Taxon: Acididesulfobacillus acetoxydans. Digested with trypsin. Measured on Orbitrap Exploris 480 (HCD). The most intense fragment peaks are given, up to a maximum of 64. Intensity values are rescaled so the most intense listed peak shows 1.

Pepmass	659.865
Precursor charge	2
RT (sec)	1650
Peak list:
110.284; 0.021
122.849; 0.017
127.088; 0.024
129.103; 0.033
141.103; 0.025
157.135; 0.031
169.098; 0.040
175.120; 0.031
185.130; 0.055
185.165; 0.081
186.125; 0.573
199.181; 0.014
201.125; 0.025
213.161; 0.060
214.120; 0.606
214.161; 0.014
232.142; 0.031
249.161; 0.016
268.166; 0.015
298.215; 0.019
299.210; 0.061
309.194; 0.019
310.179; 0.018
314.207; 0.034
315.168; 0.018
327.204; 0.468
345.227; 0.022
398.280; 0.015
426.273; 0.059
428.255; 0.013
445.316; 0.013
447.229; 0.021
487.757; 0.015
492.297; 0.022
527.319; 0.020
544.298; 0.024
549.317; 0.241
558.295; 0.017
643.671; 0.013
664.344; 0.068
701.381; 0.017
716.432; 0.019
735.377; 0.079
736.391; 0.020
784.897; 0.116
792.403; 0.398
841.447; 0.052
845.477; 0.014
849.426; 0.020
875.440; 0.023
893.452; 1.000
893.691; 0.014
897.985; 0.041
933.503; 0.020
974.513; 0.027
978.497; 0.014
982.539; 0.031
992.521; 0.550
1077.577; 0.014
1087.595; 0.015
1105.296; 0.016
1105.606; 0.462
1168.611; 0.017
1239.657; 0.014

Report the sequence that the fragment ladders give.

The neutral mass is 1317.715 Da for the 2+ precursor at m/z 659.865.

y ions: C-terminus first, starting mass water plus a proton (19.018):
y1 175.120: +156.102 = R
y2 232.142: +57.022 = G
y3 345.227: +113.085 = L/I
y4 492.297: +147.070 = F
y5 549.317: +57.020 = G
y6 664.344: +115.027 = D
y7 735.377: +71.033 = A
y8 792.403: +57.026 = G
y9 893.452: +101.049 = T
y10 992.521: +99.069 = V
y11 1105.606: +113.085 = L/I
Difference between MH+ and the last y ion: 213.12 = a gap that fits G + R, or N + V (order open)

b series, N-terminal residue first, counted from a proton (1.007):
b2 214.120: +213.113 = a gap that fits G + R, or N + V (order open)
b3 327.204: +113.084 = L/I
b4 426.273: +99.069 = V
b5 527.319: +101.046 = T

Partial sequence: [213.113 Da]LVTGADGFLGR. L stands for leucine or isoleucine, which have the same mass.

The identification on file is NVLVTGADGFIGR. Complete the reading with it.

213.113 = NV (calculated 213.111)
Peptide mass: 1317.704 Da (calculated).

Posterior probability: 0.99
What each peak is: y1 (175.120), y2 (232.142), y3 (345.227), y4 (492.297), y5 (549.317), y6 (664.344), y7 (735.377), y8 (792.403), y9 (893.452), y9++ (447.229), y10 (992.521), y11 (1105.606), b2 (214.120), b3 (327.204), b4 (426.273), b5 (527.319), y9-H2O (875.440), y10-H2O++ (487.757), y11-H2O++ (544.298), b3-H2O (309.194), b3-NH3 (310.179), a2 (186.125), a3 (299.210), a4 (398.280), internal-VL-CO (185.165), internal-VT (201.125), internal-VL (213.161), internal-LVT (314.207)
Likely co-fragmented peptide: LALLSQNAWHEAAELGKK [z=3] - b2 (185.130), b3 (298.215), y4 (445.316), y7 (716.432), y8 (845.477), y9 (982.539), y10 (1168.611), y11 (1239.657)